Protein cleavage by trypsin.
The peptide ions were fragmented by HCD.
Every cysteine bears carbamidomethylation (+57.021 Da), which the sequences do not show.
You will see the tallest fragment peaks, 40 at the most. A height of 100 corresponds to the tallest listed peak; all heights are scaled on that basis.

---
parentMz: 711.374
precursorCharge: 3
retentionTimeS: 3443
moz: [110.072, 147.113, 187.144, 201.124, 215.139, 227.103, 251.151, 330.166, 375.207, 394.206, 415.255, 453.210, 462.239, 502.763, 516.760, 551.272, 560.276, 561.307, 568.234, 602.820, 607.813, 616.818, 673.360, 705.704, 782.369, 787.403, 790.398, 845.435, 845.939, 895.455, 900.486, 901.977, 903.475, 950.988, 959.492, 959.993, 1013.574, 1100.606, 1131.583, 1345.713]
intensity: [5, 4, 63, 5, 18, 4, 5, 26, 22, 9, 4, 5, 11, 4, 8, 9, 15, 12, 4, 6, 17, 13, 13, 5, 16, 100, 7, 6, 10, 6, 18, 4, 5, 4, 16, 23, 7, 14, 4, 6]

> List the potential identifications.
1. TLN[Deamidated]ISHDLHSLLPEVSPMK 99%

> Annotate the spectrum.
787.403: y7 | 187.144: a2 | 330.166: b3 | 959.993: y17++ 13C | 375.207: y3 | 900.486: y8 | 215.139: b2 | 607.813: b11-H2O++ | 782.369: b7 | 959.492: y17++ | 560.276: b10++ | 1100.606: y10 | 616.818: b11++ | 673.360: b12++ | 561.307: y5 | 462.239: y4 | 845.939: y15++ 13C | 551.272: b10-H2O++ | 394.206: y7++ | 516.760: b9++ | 1013.574: y9 | 845.435: y15++ | 895.455: b8 | 1345.713: b12 | 201.124: IS internal | 251.151: LH internal | 453.210: N[Deamidated]ISH internal | 110.072: H immonium | 705.704: p-NH3+++ | 147.113: y1 | 901.977: y16++ | 227.103: PE internal

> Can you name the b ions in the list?
b2, b3, b7, b8, b9, b10, b11 and b12.